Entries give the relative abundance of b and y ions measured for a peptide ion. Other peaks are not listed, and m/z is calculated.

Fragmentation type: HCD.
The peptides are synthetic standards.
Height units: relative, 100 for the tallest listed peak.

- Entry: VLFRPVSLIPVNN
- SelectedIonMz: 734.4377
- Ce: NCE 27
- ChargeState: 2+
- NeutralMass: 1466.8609
# Peak m/z  I  ion
133.061  2  y1
247.104  24  y2
346.172  2  y3
443.225  76  y4
456.787  2  b8^2+
513.329  2  b9^2+
516.329  2  b4
556.309  2  y5
561.855  2  b10^2+
712.450  1  b6
799.482  1  b7
912.567  7  b8
1025.651  100  b9
1221.772  11  b11

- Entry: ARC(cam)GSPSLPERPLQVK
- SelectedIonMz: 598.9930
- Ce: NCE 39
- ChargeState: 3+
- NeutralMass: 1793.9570
# Peak m/z  I  ion
147.113  75  y1
223.102  4  b4^2+
228.146  10  b2
244.166  6  y4^2+
246.181  18  y2
266.618  8  b5^2+
315.145  17  b6^2+
358.661  11  b7^2+
370.742  5  y6^2+
374.240  3  y3
445.198  4  b4
483.790  12  y8^2+
532.230  56  b5
584.377  9  y5
606.301  27  b11^2+
711.370  30  b13^2+
716.314  100  b7
740.478  4  y6
775.399  71  b14^2+
824.933  4  b15^2+
829.398  30  b8
869.520  8  y7
966.573  94  y8
1055.494  11  b10
1079.657  6  y9
1166.689  7  y10

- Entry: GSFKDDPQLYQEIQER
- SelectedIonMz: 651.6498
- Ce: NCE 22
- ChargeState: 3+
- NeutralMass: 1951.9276
# Peak m/z  I  ion
145.061  5  b2
175.119  9  y1
273.156  2  y4^2+
292.129  18  b3
304.162  17  y2
337.677  1  y5^2+
374.169  5  b7^2+
401.706  17  y6^2+
420.224  2  b4
432.220  41  y3
438.198  59  b8^2+
483.238  44  y7^2+
494.740  84  b9^2+
535.251  3  b5
539.780  15  y8^2+
545.304  56  y4
576.272  36  b10^2+
640.301  19  b11^2+
650.278  29  b6
652.336  37  y10^2+
674.347  81  y5
704.823  30  b12^2+
747.331  6  b7
761.365  6  b13^2+
802.405  100  y6
825.394  3  b14^2+
831.410  2  y13^2+
875.389  86  b8
889.915  2  b15^2+
904.944  3  y14^2+
965.469  75  y7
988.473  63  b9
1078.553  18  y8
1151.537  14  b10
1279.595  1  b11
1408.638  2  b12

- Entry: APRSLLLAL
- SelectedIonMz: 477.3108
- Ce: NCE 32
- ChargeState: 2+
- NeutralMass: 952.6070
# Peak m/z  I  ion
132.102  42  y1
203.139  41  y2
316.223  2  y3
319.703  6  b6^2+
325.198  3  b3
376.245  4  b7^2+
411.763  1  b8^2+
525.314  13  b5
638.398  93  b6
751.482  100  b7
822.520  44  b8